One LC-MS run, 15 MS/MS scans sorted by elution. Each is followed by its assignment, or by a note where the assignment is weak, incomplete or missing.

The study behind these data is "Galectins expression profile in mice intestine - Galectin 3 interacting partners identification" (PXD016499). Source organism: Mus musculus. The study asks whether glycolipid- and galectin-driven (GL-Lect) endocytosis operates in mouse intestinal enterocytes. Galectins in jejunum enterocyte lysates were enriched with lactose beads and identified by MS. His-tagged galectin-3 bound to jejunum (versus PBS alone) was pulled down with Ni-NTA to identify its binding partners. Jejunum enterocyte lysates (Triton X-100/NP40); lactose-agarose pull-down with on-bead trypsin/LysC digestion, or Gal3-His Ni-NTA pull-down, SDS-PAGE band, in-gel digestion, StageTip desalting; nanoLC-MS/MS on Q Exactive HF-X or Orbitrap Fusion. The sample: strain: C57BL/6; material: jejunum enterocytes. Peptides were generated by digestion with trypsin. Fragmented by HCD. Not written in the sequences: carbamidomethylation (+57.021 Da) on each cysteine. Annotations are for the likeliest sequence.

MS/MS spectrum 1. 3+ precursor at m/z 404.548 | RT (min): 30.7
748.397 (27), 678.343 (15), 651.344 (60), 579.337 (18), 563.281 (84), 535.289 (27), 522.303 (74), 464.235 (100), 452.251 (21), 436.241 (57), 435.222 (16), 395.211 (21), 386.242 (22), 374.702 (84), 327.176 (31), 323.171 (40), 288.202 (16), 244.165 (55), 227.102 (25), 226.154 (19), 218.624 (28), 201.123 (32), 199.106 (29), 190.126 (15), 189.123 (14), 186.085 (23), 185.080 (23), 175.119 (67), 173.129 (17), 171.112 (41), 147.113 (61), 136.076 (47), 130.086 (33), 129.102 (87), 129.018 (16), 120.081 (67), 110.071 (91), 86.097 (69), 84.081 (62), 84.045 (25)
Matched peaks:
* 175.119 = y1 +R
* 288.202 = y2 +L
* 522.303 = y4 +AY
* 651.344 = y5 +E
* 748.397 = y6 +P
* 374.702 = y6 2+
* 327.176 = b3 +[Acetyl]-RGA
* 464.235 = b4 +H
* 436.241 = a4
* 199.106 = int(PE-CO)
* 227.102 = int(PE)
* 84.045 = Imm-E-H2O
* 86.097 = Imm-L/I
* 110.071 = Imm-H
* 136.076 = Imm-Y
Putative peptide: [Acetyl]-RGAHPEAYLR
Confidence: medium

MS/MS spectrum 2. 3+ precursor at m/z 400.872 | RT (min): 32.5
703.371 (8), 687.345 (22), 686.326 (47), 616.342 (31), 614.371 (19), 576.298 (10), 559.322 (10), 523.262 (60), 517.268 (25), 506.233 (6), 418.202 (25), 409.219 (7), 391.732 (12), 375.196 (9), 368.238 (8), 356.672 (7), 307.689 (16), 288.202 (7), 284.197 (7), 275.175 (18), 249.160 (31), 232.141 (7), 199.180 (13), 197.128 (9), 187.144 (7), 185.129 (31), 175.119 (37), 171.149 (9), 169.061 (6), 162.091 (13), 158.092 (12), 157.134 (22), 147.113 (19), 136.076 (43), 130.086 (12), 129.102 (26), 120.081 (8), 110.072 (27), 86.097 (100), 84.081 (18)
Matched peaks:
* 147.113 = y1 +K
* 356.672 = y6 2+
* 129.102 = y1-H2O
* 130.086 = y1-NH3
* 275.175 = a2
* 84.081 = Imm-K-NH3
* 86.097 = Imm-L/I
* 110.072 = Imm-H
* 136.076 = Imm-Y
Putative peptide: [Delta:H(2)C(2)]-LYSVHQEGNK
Confidence: very low

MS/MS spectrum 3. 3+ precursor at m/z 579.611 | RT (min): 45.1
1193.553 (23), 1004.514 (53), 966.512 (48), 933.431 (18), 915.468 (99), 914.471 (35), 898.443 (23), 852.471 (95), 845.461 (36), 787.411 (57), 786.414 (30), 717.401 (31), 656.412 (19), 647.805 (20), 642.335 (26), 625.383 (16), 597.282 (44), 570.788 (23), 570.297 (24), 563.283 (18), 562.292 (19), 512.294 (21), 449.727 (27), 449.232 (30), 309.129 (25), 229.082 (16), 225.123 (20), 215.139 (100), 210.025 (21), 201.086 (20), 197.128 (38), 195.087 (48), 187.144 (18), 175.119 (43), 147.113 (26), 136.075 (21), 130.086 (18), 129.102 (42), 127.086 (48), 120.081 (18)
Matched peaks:
* 147.113 = y1 +K
* 1193.553 = y9
* 597.282 = y9 2+
* 647.805 = y10 2+ +T
* 229.082 = b2 +[Acetyl]-AD
* 129.102 = y1-H2O
* 130.086 = y1-NH3
* 201.086 = a2
* 120.081 = Imm-F
Putative peptide: [Acetyl]-ADTLTPEECQQFKK
Confidence: very low

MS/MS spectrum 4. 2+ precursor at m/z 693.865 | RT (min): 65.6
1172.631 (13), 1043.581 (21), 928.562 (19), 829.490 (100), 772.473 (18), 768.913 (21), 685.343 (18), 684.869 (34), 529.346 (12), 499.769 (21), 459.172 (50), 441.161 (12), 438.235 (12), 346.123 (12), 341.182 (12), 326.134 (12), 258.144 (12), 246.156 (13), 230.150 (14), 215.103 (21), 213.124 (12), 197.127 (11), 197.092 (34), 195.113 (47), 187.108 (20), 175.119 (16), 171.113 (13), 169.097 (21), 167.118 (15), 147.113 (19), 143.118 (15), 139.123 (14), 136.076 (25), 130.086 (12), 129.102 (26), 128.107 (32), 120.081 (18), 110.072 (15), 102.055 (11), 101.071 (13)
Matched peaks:
* 175.119 = y1 +R
* 246.156 = y2 +A
* 529.346 = y5 +ALV
* 772.473 = y8 +SGV
* 829.490 = y9 +G
* 928.562 = y10 +V
* 1043.581 = y11 +D
* 1172.631 = y12 +E
* 215.103 = b2 +[Acetyl]-AT
* 459.172 = b4 +ED
* 197.092 = b2-H2O
* 326.134 = b3-H2O
* 441.161 = b4-H2O
* 187.108 = a2
* 143.118 = int(VA-CO)
* 171.113 = int(VA)
* 346.123 = int(TED)
* 102.055 = Imm-E
Putative peptide: [Acetyl]-ATEDVGSGVALVAR
Confidence: medium

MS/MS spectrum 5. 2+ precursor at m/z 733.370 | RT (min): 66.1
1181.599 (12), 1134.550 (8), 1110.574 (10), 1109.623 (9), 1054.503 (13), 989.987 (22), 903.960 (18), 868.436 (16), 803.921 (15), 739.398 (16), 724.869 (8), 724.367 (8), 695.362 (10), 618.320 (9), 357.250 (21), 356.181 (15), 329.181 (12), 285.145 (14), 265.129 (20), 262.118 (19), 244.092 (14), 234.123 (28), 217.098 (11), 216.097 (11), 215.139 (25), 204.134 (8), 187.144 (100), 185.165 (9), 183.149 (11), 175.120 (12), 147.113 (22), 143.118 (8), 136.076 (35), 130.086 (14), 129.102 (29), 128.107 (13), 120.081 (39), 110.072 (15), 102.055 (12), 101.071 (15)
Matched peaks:
* 147.113 = y1 +K
* 204.134 = y2 +G
* 1181.599 = y11
* 285.145 = b2 +[Acetyl]-IE
* 356.181 = b3 +A
* 129.102 = y1-H2O
* 130.086 = y1-NH3
* 128.107 = a1
* 724.367 = prec-H2O 2+
* 102.055 = Imm-E
* 120.081 = Imm-F
* 724.869 = prec-H2O 2+ M+1
Putative peptide: [Acetyl]-IEAACFATIKDGK
Confidence: very low

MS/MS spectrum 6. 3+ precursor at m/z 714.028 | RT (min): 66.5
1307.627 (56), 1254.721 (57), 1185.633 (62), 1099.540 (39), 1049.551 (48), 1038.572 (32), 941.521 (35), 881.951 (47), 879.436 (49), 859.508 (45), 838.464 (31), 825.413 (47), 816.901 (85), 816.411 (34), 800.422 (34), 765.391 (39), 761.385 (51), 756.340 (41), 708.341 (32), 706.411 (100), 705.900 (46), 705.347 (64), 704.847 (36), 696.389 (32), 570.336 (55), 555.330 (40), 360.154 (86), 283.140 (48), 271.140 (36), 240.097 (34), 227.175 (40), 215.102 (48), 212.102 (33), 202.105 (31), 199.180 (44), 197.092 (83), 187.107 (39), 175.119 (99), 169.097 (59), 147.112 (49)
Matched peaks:
* 147.112 = y1 +K
* 765.391 = y7
* 879.436 = y8 +N
* 1049.551 = y10 +GI
* 1307.627 = y12 +EE
* 761.385 = y14 2+ +TI
* 825.413 = y15 2+ +Q
* 881.951 = y16 2+ +I
* 215.102 = b2 +[Acetyl]-AT
* 816.901 = y15-NH3 2+
* 197.092 = b2-H2O
* 360.154 = b3-H2O
* 816.411 = b7-NH3
* 187.107 = a2
* 708.341 = prec-NH3 3+
Putative peptide: [Acetyl]-ATYIQTIEEGINTHTHAAK
Confidence: medium

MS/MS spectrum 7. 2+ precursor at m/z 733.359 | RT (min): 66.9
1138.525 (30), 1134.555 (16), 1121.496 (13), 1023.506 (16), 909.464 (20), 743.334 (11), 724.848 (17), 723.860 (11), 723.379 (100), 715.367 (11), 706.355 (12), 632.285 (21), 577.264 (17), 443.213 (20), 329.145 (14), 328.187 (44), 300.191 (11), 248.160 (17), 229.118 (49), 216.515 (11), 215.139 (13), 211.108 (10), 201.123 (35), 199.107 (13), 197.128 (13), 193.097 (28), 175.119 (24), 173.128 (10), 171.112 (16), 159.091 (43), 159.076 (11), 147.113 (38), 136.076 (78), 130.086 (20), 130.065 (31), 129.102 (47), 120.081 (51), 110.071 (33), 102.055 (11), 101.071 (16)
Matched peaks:
* 147.113 = y1 +K
* 723.379 = y6
* 909.464 = y7 +W
* 1023.506 = y8 +N
* 1138.525 = y9 +D
* 229.118 = b2 +[Formyl]-SI
* 328.187 = b3 +V
* 443.213 = b4 +D
* 743.334 = b6 +NW
* 129.102 = y1-H2O
* 130.086 = y1-NH3
* 706.355 = y6-NH3
* 1121.496 = y9-NH3
* 211.108 = b2-H2O
* 201.123 = a2
* 300.191 = a3
* 724.848 = prec-NH3 2+
* 329.145 = int(VDN)
* 102.055 = Imm-E
* 110.071 = Imm-H
* 159.091 = Imm-W
Putative peptide: [Formyl]-SIVDNWPENHVK
Confidence: medium
Could also be: S[Formyl]IVDNWPENHVK (very low)
The site of the modification is ambiguous.

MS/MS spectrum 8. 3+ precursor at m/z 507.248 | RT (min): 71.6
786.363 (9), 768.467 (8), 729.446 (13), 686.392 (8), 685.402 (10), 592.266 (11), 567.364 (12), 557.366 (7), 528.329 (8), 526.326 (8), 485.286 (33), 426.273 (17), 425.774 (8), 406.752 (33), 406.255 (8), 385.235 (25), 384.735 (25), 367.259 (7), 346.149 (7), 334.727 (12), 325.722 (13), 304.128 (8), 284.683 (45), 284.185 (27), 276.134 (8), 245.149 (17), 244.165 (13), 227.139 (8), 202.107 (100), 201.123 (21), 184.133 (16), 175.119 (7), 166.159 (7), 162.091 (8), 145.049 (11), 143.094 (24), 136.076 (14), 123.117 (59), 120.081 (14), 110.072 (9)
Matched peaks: -
Putative peptide: none found

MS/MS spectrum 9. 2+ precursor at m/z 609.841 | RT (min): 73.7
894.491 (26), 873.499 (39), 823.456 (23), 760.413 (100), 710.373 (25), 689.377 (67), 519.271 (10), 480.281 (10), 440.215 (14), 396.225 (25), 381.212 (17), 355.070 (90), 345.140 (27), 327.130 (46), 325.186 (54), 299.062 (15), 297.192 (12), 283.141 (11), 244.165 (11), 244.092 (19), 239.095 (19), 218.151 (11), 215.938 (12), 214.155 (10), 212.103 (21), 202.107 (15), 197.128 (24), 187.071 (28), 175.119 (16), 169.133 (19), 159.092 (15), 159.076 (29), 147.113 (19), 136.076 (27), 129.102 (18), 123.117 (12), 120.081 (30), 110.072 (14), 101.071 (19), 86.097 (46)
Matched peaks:
* 147.113 = y1 +K
* 218.151 = y2 +A
* 381.212 = y3 +Y
* 480.281 = y4 +V
* 710.373 = y6 +TE
* 823.456 = y7 +L
* 894.491 = y8 +A
* 197.128 = b2 +[Delta:H(2)C(2)]-LG
* 325.186 = b3 +Q
* 396.225 = b4 +A
* 129.102 = y1-H2O
* 169.133 = a2
* 297.192 = a3
* 86.097 = Imm-L/I
* 101.071 = Imm-Q
* 136.076 = Imm-Y
Putative peptide: [Delta:H(2)C(2)]-LGQALTEVYAK
Confidence: fairly high

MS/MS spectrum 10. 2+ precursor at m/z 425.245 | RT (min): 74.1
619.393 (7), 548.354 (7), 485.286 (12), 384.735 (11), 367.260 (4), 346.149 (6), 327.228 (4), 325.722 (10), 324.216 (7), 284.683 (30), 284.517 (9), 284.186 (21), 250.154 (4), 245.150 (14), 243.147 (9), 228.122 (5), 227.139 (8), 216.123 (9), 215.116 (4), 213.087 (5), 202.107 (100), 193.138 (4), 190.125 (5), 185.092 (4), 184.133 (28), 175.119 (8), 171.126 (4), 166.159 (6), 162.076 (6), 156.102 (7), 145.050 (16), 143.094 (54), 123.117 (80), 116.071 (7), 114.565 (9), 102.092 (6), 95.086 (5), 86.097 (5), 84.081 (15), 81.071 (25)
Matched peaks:
* 175.119 = y1 +R
* 548.354 = y4 +FIL
* 619.393 = y5 +A
* 213.087 = b2-H2O
* 116.071 = a1
* 86.097 = Imm-L/I
Putative peptide: [Acetyl]-TSAFILR
Confidence: low

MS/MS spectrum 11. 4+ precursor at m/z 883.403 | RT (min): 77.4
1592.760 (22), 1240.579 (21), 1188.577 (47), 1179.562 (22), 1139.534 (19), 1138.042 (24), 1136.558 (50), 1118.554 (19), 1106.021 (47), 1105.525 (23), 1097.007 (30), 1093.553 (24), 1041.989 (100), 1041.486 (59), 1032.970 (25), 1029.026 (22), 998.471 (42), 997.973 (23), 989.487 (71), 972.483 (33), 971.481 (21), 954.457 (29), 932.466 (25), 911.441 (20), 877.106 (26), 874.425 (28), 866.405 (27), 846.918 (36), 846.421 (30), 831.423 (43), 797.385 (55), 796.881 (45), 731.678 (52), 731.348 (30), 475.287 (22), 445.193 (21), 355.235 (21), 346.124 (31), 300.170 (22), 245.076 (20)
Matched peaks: -
Putative peptide: unidentified

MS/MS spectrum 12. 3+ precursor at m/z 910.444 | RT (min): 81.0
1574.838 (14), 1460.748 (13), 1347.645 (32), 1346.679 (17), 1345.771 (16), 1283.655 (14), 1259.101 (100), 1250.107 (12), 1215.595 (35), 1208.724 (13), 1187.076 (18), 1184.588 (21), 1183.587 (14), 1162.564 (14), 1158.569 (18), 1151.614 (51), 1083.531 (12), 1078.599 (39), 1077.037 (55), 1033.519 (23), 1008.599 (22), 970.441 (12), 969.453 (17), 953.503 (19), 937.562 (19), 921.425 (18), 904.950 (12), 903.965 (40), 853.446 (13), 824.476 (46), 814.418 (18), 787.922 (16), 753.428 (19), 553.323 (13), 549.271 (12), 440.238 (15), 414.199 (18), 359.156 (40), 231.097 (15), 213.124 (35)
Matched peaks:
* 440.238 = y4
* 553.323 = y5 +I
* 824.476 = y8 +GTI
* 937.562 = y9 +I
* 1008.599 = y10 +A
* 1208.724 = y12 +SL
* 1345.771 = y13 +H
* 1574.838 = y16 +GGD
* 787.922 = y16 2+
* 853.446 = y17 2+ +M
* 903.965 = y18 2+ +T
* 953.503 = y19 2+ +V
* 1033.519 = y20 2+ +C
* 1077.037 = y21 2+ +S
* 1158.569 = y22 2+ +Y
* 1187.076 = y23 2+ +G
* 1215.595 = y24 2+ +G
* 1259.101 = y25 2+ +S
* 213.124 = b2 +[Acetyl]-AV
* 414.199 = b5 +SGG
* 1250.107 = y25-H2O 2+
Putative peptide: [Acetyl]-AVSGGYSCVTMGGDHSLAIGTIIGHAR
Confidence: medium

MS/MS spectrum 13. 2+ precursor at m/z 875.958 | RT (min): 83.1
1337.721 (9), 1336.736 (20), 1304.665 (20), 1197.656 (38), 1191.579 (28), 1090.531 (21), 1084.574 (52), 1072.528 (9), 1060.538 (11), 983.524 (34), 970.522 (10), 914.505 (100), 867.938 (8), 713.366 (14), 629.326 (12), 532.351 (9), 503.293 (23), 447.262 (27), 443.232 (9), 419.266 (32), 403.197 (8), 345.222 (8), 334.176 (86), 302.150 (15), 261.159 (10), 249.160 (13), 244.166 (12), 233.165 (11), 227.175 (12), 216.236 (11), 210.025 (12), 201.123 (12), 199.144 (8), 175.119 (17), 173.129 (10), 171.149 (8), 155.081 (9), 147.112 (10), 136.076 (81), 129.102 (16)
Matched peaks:
* 175.119 = y1 +R
* 345.222 = y3 +GL
* 503.293 = y5 +GT
* 1090.531 = y10
* 1191.579 = y11 +T
* 1304.665 = y12 +L
* 334.176 = b3 +LGY
* 447.262 = b4 +I
* 1072.528 = y10-H2O
* 419.266 = a4
* 136.076 = Imm-Y
Putative peptide: LGYILTCP[Oxidation]SNLGTGLR
Confidence: very low

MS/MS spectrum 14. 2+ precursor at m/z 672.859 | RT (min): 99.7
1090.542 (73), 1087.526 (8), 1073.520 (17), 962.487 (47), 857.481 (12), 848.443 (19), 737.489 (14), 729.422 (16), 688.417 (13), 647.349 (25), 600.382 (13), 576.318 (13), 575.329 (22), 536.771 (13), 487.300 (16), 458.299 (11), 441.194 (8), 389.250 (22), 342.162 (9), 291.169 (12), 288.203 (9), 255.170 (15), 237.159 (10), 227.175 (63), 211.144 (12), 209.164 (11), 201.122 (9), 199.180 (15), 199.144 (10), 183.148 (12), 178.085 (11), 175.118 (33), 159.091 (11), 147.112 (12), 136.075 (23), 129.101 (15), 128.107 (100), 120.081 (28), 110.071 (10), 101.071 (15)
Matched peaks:
* 175.118 = y1 +R
* 288.203 = y2 +L
* 389.250 = y3 +T
* 575.329 = y4 +W
* 688.417 = y5 +L
* 848.443 = y6 +C
* 962.487 = y7 +N
* 1090.542 = y8 +Q
* 255.170 = b2 +[Acetyl]-LV
* 1073.520 = y8-NH3
* 536.771 = y8-H2O 2+
* 237.159 = b2-H2O
* 128.107 = a1
* 227.175 = a2
* 101.071 = Imm-Q
* 159.091 = Imm-W
Putative peptide: [Acetyl]-LVQNCLWTLR
Confidence: medium

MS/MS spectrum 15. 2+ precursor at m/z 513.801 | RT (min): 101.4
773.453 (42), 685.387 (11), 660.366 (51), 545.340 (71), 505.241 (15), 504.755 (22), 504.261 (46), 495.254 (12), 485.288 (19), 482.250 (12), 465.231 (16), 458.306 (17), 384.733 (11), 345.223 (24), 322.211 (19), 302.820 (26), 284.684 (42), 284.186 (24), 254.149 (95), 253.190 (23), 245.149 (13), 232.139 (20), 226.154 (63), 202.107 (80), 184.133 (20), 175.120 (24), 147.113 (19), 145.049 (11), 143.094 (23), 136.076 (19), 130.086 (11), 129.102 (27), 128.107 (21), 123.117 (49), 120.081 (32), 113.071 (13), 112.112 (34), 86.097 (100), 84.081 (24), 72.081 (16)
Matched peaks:
* 175.120 = y1 +R
* 232.139 = y2 +G
* 345.223 = y3 +I
* 458.306 = y4 +I
* 545.340 = y5 +S
* 660.366 = y6 +D
* 773.453 = y7 +L
* 254.149 = b2 +[Delta:H(2)C(2)]-LN
* 465.231 = b4-NH3
* 112.112 = a1
* 226.154 = a2
* 86.097 = Imm-L/I
Putative peptide: [Delta:H(2)C(2)]-LNLDSIIGR
Confidence: fairly high